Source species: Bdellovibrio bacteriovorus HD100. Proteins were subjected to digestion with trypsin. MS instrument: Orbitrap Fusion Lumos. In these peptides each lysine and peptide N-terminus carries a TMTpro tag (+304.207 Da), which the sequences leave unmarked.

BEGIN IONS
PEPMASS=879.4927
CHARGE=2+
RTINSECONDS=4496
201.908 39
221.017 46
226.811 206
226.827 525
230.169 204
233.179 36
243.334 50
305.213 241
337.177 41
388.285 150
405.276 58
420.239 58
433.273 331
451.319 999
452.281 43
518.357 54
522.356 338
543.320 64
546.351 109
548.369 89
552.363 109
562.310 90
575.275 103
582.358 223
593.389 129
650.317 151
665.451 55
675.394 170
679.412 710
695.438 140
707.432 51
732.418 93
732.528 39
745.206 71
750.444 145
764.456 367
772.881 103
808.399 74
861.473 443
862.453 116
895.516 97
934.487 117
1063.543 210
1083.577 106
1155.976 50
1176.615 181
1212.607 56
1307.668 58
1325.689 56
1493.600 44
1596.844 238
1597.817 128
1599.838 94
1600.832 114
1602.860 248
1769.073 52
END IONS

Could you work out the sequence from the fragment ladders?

The 2+ precursor ion, m/z 879.4927, has neutral mass 1756.971 Da.

y series, read from the C-terminus, starting from water plus a proton (19.018):
y1 451.319: +432.301 = K(+304.21)
y2 582.358: +131.039 = M
y3 695.438: +113.080 = L/I
y5 895.516: +200.078 = a gap (could be A + E, or C + P, in either order)
y7 1083.577: +188.061 = a gap (could be G + M, or S + T, in either order)
y8 1212.607: +129.030 = E
y9 1325.689: +113.082 = L/I
Last y -> MH+ (whole peptide): 432.29 = Q with the terminal +304.21

b ladder, starting at 1.007 for a proton, read from the N-terminus:
b1 433.273: +432.266 = Q with the terminal +304.21
b2 546.351: +113.078 = L/I
b3 675.394: +129.043 = E
b4 732.418: +57.024 = G
b6 934.487: +202.069 = a gap (could be A + M, or C + V, or D + S, in either order)
b7 1063.543: +129.056 = E
b8 1176.615: +113.072 = L/I
b9 1307.668: +131.053 = M
From the last b ion to the whole peptide (MH+ - H2O): 432.30 = K(+304.21)

Across the two ladders, b 732.418 to the complement of y 895.516: 131.05 = M
Across the two ladders, b 934.487 to the complement of y 895.516: 71.02 = A

The assignment is QIEGMAEIMK, and calculation gives its mass as 1756.971 Da. These steps cannot tell L from I.

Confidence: 99%
Fragment matches: 451.319 is y1, 433.273 is b1, 305.213 is whole tag, 582.358 is y2, 1063.543 is b7, 1176.615 is b8, 675.394 is b3, 695.438 is y3, 934.487 is b6, 546.351 is b2, 1083.577 is y7, 895.516 is y5, 732.418 is b4, 405.276 is a1, 1307.668 is b9, 1212.607 is y8, 1325.689 is y9, 518.357 is a2